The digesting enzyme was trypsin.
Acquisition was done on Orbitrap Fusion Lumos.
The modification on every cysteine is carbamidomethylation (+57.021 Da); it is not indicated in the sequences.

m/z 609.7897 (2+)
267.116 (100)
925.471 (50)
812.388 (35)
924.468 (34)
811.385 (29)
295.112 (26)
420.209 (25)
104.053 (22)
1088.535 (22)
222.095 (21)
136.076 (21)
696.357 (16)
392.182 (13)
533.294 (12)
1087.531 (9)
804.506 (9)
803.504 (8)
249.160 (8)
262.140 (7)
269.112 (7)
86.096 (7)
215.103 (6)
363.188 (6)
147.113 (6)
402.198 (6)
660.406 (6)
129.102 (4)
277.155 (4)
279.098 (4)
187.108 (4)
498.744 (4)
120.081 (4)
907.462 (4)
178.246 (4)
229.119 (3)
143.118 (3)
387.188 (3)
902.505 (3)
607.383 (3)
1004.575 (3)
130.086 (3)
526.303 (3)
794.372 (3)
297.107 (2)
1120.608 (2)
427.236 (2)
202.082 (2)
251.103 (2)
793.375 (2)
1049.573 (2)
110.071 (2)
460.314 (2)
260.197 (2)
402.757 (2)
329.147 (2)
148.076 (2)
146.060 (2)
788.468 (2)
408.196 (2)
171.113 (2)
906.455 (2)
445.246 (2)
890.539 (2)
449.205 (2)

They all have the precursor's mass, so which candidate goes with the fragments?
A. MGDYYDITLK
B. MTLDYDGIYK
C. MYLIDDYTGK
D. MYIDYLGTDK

The answer is D. b and y ions matched to peaks: 3 for A, 2 for B, 6 for C and 11 for D.

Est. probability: 99%
Annotated peaks:
- Imm-L/I, 86.096
- Imm-M, 104.053
- y1-H2O, 129.102
- y1-NH3, 130.086
- Imm-Y, 136.076
- int. LG-CO, 143.118
- y1, 147.113
- int. LG, 171.113
- int. ID, 229.119
- int. YI-CO, 249.160
- int. DY-CO, 251.103
- y2, 262.140
- a2, 267.116
- int. YI, 277.155
- int. DY, 279.098
- b2, 295.112
- y3, 363.188
- int. LGTD, 387.188
- int. YID, 392.182
- y4-H2O, 402.198
- b3, 408.196
- y4, 420.209
- int. DYLG, 449.205
- y5, 533.294
- y6, 696.357
- y7-H2O, 793.375
- y7, 811.385
- y8-H2O, 906.455
- y8, 924.468
- y9, 1087.531
Looks chimeric with: VDNSPVFTVIK/2 at m/z 609.84, with b2 215.103, y2 260.197, b3 329.147, y4 460.314, y5 607.383, y7 803.504, y8 890.539, y9 1004.575